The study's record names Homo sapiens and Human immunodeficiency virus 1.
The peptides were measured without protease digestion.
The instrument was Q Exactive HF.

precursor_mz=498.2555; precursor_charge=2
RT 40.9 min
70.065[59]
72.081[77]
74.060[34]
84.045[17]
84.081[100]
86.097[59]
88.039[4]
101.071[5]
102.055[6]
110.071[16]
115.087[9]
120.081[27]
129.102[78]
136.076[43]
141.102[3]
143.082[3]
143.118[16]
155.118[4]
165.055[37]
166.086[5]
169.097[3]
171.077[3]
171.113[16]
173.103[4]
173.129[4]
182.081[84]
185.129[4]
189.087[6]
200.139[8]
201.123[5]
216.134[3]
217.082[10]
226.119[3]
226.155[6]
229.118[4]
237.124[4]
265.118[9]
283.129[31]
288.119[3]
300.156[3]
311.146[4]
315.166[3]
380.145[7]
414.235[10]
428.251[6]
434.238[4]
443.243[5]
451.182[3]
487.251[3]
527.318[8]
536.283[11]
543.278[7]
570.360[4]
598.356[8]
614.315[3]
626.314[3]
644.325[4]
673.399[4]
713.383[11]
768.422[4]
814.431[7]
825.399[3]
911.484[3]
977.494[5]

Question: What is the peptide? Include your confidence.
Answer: VAKDIADTY
Confidence in the match: near certain, 99%
Other possibilities: n/a

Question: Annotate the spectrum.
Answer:
ion	m/z
imm V	72.081
imm T	74.060
imm K-NH3	84.081
imm L/I	86.097
imm D	88.039
imm Y	136.076
a2+	143.118
b2+	171.113
y1+	182.081
int(IA)	185.129
int(DT-CO)	189.087
int(AK)	200.139
int(DI-CO)	201.123
int(DT)	217.082
int(DI)	229.118
y2-H2O+	265.118
y2+	283.129
int(ADT)	288.119
int(DIA)	300.156
int(AKD)	315.166
y3-H2O+	380.145
b4+	414.235
int(AKDI)	428.251
y4-H2O+	451.182
b5+	527.318
a6+	570.360
b6+	598.356
b7+	713.383
b8+	814.431
y7+	825.399

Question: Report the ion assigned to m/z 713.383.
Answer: The peak at m/z 713.383 comes from b7+, that is, the first 7 residues (VAKDIAD), charge 1+.

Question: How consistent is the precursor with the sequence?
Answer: The deviation from the calculated m/z of 498.2558 is -0.7 ppm.

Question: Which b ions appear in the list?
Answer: b2, b4, b5, b6, b7 and b8.

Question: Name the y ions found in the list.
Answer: y1, y2 and y7.